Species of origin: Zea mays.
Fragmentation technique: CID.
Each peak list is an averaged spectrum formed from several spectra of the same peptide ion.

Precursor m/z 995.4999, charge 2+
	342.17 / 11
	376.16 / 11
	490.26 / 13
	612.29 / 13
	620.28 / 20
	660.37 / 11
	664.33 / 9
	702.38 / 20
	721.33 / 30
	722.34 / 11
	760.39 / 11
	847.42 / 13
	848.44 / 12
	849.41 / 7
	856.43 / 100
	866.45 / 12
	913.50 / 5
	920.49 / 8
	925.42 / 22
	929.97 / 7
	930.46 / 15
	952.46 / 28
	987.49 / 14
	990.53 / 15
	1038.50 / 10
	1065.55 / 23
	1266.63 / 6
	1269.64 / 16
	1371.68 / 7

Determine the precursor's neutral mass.
1988.985 Da, obtained as 2 × (m/z − 1.00728).

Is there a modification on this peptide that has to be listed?
No modification to report.

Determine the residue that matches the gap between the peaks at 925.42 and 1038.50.
Delta = 113.08; match: leucine or isoleucine (L/I) (residue mass 113.08).

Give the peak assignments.
856.43 y15++; 721.33 b6; 952.46 y8; 1065.55 y9; 925.42 b8; 620.28 b5; 702.38 y6; 1269.64 y11; 847.42 y7-H2O; 848.44 y7-H2O isotope; 376.16 b3; 722.34 b6 isotope; 342.17 int PML; 1038.50 b9; 929.97 y16++

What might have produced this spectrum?
1. MFPMLTGFISYGQQTIR: 99%

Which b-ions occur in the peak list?
b3, b5, b6, b8 and b9.

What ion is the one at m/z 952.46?
The signal at m/z 952.46 corresponds to y8, namely the last 8 residues (SYGQQTIR), charge 1+.

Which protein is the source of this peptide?
NAD(P)H-quinone oxidoreductase subunit I, chloroplastic (ndhI, P46722), residues 1 to 17.